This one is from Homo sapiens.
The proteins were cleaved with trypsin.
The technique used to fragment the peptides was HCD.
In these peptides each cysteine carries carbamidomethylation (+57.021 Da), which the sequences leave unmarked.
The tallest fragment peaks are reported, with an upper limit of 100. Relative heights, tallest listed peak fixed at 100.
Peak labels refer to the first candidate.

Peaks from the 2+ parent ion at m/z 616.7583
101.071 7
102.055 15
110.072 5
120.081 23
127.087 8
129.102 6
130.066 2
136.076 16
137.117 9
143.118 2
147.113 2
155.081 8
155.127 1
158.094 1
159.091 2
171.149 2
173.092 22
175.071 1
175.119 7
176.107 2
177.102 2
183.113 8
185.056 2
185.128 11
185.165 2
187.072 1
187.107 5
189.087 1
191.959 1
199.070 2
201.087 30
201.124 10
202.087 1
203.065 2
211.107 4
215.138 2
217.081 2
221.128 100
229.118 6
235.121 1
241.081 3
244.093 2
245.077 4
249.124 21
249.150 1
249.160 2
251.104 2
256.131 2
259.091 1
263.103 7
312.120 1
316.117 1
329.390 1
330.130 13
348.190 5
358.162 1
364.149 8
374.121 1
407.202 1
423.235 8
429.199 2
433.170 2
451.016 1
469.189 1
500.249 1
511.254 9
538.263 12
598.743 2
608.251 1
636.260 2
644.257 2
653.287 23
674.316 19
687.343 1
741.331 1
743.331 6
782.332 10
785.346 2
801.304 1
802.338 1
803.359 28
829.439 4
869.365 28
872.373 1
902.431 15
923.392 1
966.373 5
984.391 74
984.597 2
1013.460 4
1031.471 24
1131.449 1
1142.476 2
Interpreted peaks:
mz,ion
102.055,immonium E
120.081,immonium F
158.094,y1-NH3
175.071,int(DS-CO)
175.119,y1
185.056,int(DS-H2O)
189.087,int(SE-CO)
199.070,int(SE-H2O)
203.065,int(DS)
217.081,int(SE)
221.128,a2
245.077,int(EN[+0.9840])
249.124,b2
263.103,int(FD)
364.149,b3
423.235,y3
433.170,b4-H2O
538.263,y4
608.251,parent-NH3(2+)
636.260,y5-NH3
653.287,y5
782.332,y6
869.365,y7
966.373,y8-H2O
984.391,y8
1131.449,y9
Assignment: TFDSEN[+0.9840]DTFR (99%)
Modifications: deamidation on N6; Precursor error: +2.2 ppm; Share of listed intensity explained: 51%; Cleavages seen: 8 of 9; Source protein: ER lumen protein-retaining receptor 3 (KDELR3, O43731); Precursor neutral mass: 1231.502 Da; Stretches of unproven order: T8-F9